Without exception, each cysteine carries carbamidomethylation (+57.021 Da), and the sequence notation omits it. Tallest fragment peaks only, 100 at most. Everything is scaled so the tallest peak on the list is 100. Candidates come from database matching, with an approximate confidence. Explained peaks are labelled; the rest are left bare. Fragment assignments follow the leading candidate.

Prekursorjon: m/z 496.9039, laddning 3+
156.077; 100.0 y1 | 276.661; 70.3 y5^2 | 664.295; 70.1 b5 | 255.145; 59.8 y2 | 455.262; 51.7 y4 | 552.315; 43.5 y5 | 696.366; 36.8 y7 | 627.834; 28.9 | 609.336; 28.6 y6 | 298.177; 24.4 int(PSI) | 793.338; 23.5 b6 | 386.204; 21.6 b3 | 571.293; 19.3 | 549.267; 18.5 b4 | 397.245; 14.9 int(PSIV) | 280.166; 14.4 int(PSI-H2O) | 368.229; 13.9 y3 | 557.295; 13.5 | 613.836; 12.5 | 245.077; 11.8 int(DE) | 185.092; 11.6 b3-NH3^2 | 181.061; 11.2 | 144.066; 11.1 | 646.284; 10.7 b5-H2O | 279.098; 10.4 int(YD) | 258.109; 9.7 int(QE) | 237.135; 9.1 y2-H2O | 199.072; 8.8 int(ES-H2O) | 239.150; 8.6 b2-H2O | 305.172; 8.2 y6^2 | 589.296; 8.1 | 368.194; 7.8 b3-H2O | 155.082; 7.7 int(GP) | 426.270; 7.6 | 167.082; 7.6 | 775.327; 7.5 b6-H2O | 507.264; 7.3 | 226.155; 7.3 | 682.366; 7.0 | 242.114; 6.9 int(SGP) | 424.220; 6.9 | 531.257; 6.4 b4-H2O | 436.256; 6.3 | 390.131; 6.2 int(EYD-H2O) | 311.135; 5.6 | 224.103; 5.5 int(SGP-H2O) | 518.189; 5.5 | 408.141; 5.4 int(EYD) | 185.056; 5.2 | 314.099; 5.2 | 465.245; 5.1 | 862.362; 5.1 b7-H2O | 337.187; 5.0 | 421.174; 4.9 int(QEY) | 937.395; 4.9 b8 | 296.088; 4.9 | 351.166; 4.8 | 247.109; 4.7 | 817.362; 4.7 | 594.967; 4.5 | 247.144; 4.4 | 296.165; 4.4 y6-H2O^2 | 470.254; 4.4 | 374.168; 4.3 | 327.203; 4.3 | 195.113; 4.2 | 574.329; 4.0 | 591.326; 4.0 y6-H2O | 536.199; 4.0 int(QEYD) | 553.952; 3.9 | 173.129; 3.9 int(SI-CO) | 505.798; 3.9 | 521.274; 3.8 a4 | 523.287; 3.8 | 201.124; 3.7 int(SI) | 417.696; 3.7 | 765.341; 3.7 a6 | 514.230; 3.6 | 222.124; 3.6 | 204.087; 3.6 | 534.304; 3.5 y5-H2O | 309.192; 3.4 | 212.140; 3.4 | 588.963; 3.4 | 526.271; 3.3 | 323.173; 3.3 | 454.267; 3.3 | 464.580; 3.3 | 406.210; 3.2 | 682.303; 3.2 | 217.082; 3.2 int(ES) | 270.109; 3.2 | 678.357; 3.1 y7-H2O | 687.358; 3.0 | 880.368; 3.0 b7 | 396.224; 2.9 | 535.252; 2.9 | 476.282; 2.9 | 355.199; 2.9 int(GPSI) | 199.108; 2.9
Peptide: KQEYDESGPSIVH [firm, 99%]
Mods: none
Elemental formula: C64H97N17O24
Calculated monoisotopic mass: 1487.6892 Da
Matched intensity: 72%
Bonds covered: 10 of 12
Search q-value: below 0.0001
Residues the ladder does not order: K1-E3

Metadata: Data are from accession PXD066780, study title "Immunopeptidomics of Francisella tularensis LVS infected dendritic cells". Take into account that no protease digestion was applied to these peptides. The spectra were recorded on Q Exactive.